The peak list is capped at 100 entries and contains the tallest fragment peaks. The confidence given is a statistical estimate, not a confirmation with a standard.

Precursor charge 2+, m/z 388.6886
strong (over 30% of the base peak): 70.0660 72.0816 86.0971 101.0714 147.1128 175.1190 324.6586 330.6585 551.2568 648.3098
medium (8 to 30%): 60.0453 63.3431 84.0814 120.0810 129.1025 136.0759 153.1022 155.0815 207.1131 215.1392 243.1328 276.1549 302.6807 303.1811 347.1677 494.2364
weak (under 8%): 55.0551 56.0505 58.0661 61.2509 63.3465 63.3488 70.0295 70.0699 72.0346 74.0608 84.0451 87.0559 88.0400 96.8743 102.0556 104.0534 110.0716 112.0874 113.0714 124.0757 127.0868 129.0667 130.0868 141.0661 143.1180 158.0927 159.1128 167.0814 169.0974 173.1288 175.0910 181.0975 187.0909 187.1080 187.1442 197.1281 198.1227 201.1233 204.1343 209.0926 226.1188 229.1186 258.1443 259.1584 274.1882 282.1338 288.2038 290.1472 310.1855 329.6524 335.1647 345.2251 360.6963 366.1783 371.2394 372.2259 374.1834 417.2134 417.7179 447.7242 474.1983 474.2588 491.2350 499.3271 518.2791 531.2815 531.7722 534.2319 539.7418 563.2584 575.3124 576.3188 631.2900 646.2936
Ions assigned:
70.0660  P immonium
88.0400  D immonium
101.0714  a1
112.0874  R-NH3 immonium
120.0810  F immonium
127.0868  internal-PG-CO
129.0667  b1
155.0815  internal-PG
158.0927  y1-NH3
175.1190  y1
198.1227  a2
226.1188  b2
290.1472  y2
324.6586  y6++
347.1677  y3
474.1983  internal-PGFGD
494.2364  y4
534.2319  y5-NH3
551.2568  y5
631.2900  y6-NH3
648.3098  y6
Peptide: [Carbamidomethyl]-APGFGDR (highly likely, 85%)
Modified residues: carbamidomethylation on the N-terminus
Chemical formula: C33H49N11O11
Theoretical neutral mass: 775.3613 Da
Explained intensity: 47%
Backbone bonds with an ion: 6 of 6
Measured neutral mass: 775.363 Da

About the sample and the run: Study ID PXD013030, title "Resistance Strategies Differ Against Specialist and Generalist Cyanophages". Recorded for this sample: organism: Synechococcus; treatment: cyanophage infection. Digested with trypsin. The instrument was Q Exactive, and the fragmentation method was HCD.